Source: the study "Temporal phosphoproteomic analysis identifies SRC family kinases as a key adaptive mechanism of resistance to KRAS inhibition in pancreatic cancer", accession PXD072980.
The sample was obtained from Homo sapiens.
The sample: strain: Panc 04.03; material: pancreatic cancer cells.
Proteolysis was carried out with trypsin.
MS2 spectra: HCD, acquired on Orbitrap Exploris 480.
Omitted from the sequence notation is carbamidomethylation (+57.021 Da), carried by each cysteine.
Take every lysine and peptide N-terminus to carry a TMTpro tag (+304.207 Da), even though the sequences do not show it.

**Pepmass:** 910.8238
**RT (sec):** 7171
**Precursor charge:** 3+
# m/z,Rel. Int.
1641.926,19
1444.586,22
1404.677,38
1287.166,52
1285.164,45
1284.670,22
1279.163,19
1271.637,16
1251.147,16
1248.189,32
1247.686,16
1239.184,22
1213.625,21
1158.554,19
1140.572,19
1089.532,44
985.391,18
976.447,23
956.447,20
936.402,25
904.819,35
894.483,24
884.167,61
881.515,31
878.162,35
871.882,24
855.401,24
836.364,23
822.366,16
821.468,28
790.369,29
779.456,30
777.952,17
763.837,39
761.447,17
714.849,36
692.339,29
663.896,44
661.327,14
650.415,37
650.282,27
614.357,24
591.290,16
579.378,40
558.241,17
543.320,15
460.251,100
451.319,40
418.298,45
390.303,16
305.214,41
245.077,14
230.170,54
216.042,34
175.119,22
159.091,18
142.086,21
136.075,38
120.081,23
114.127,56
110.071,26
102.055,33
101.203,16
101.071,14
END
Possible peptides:
1) LY[+79.9663]EWISIDKDEAGAK (99%)
Formula: C103[13C]21H196N21[15N]6O38P
Intensity explained: 43%
Cleavages seen: 12 of 14
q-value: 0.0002
Species: Homo sapiens
Measured neutral mass: 2729.450 Da
Peak assignments:
- 102.055: immonium E
- 136.075: immonium Y
- 159.091: immonium W
- 216.042: immonium Y(ph)
- 305.214: whole tag
- 390.303: a1
- 418.298: b1
- 451.319: y1
- 579.378: y3
- 650.415: y4
- 661.327: b2
- 663.896: y7 2+
- 761.447: y5-H2O
- 777.952: y9 2+
- 779.456: y5
- 790.369: b3
- 821.468: y10 2+
- 878.162: parent-H3PO4 3+
- 894.483: y6
- 904.819: parent-H2O 3+
- 976.447: b4
- 1089.532: b5
- 1140.572: b14 2+
- 1158.554: b6-H2O
- 1271.637: b7-H2O
- 1404.677: b8
- 1641.926: y10